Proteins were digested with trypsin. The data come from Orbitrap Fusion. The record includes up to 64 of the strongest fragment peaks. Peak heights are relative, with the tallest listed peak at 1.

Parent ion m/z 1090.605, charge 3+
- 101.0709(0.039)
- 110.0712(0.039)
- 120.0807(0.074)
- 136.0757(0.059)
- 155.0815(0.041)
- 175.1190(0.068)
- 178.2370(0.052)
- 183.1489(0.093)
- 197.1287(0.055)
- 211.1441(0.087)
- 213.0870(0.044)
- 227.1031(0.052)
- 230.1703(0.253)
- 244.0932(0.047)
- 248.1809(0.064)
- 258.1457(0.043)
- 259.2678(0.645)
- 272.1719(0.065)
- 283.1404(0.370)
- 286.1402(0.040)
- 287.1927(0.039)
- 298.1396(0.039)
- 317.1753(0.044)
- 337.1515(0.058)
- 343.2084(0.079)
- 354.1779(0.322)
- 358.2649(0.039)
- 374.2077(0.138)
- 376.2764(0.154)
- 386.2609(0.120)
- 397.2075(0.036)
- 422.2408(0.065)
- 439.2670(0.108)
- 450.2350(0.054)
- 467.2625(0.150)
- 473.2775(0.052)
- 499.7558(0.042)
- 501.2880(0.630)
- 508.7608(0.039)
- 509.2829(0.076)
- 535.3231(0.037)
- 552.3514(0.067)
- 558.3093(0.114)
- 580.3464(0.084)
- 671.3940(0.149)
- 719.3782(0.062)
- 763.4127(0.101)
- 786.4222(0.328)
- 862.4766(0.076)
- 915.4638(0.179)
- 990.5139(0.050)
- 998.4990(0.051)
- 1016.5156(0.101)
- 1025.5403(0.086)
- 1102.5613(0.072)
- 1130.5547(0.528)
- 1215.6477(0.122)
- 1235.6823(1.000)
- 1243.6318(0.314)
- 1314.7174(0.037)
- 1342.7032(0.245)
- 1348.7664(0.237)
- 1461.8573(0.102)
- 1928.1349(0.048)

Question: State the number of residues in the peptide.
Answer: 28 residues.

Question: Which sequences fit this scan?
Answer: (+229.16)-GVN(+0.98)GLDETNIVPGQALLIPLYVYTVQPR (0.99)

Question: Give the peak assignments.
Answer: y1 175.1190, y2 272.1719, y6 763.4127, y7 862.4766, y8 1025.5403, y10 1235.6823, y11 1348.7664, y12 1461.8573, b1 287.1927, b2 386.2609, b3 501.2880, b4 558.3093, b5 671.3940, b6 786.4222, b7 915.4638, b8 1016.5156, b9 1130.5547, b10 1243.6318, b11 1342.7032, b8-H2O 998.4990, a2 358.2649, a9 1102.5613, a10 1215.6477, a11 1314.7174, internal-PG 155.0815, internal-IP-CO 183.1489, internal-VP 197.1287, internal-IP 211.1441, internal-PGQ 283.1404, internal-N(+0.98)GL 286.1402, internal-PGQA 354.1779, internal-PLY 374.2077, internal-PGQAL 467.2625, internal-PLYV 473.2775, internal-PGQALL 580.3464, immonium Q 101.0709, immonium Y 136.0757, tag ion 230.1703

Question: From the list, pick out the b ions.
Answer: b1, b2, b3, b4, b5, b6, b7, b8, b9, b10 and b11.

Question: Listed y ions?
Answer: y1, y2, y6, y7, y8, y10, y11 and y12.

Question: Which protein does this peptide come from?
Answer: Putative sporulation-specific glycosylase YdhD (ydhD, O05495), residues 28 to 55.

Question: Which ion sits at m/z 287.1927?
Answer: The peak at m/z 287.1927 is the ion b1, which here means the first residue (G), charge 1+.